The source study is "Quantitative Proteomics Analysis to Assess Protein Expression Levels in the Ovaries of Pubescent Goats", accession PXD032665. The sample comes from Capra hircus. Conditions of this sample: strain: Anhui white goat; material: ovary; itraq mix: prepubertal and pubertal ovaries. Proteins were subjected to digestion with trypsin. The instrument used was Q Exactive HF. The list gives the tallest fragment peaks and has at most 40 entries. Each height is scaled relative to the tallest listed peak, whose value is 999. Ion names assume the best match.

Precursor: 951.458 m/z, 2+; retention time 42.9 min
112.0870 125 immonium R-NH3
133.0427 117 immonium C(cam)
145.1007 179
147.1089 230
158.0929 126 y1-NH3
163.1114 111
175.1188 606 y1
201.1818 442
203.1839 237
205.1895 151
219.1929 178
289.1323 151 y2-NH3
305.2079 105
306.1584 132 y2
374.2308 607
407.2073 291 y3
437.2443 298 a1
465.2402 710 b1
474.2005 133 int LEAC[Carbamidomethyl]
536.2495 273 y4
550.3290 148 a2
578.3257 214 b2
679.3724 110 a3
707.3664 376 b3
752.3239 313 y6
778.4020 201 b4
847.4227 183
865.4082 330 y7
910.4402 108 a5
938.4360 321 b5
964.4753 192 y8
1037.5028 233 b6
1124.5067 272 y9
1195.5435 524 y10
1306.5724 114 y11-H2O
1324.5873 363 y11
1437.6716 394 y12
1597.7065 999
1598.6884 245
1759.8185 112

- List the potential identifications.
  {"[iTRAQ8plex]-C[Carbamidomethyl]LEAC[Carbamidomethyl]VISEETMR": "confident, 99%"}

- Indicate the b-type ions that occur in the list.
  b1, b2, b3, b4, b5 and b6.

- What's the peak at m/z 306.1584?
  m/z 306.1584 is due to y2, that is, the last 2 residues (MR), charge 1+.

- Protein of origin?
  Complement factor H (CFH, A0A452FF76), residues 1170 to 1182; it is shared, with other genes numbering 1.

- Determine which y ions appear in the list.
  y1, y2, y3, y4, y6, y7, y8, y9, y10, y11 and y12.